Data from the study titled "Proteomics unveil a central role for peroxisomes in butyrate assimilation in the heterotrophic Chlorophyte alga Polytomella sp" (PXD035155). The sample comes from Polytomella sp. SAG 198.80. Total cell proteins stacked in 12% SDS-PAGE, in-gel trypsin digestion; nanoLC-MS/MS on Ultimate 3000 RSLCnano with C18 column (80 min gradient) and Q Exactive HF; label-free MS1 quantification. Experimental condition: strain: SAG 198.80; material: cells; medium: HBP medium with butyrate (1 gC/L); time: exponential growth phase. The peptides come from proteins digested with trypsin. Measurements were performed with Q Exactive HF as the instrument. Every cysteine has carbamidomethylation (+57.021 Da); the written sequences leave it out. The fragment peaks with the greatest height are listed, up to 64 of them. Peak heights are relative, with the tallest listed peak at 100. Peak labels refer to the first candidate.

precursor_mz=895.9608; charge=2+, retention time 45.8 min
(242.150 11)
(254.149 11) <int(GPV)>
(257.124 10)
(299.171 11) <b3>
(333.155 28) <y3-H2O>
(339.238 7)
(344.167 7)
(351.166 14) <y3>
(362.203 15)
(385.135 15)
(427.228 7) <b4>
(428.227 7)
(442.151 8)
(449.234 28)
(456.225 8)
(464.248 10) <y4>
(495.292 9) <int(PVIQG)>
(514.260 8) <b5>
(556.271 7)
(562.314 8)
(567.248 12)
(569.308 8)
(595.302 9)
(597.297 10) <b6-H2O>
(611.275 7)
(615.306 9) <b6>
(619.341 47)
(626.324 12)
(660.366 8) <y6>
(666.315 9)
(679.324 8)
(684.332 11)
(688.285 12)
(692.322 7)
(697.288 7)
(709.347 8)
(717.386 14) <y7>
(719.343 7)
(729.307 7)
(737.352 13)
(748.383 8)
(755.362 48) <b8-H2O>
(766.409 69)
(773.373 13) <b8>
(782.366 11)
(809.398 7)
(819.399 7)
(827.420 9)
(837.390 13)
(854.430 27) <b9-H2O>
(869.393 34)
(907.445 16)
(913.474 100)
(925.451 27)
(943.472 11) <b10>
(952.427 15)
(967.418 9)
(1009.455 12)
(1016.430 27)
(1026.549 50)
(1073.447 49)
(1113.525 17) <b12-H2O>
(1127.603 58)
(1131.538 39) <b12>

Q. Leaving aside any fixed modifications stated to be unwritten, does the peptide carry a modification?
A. Nope.

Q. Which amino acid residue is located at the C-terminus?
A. F = phenylalanine.

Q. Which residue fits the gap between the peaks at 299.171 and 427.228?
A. The residue mass of glutamine (Q) is 128.059, which matches the gap of 128.057.

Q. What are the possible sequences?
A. AVQQSTGTVAMGPVIQGF
Estimated confidence: high, 99%

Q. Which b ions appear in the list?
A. b3, b4, b5, b6, b8, b10 and b12.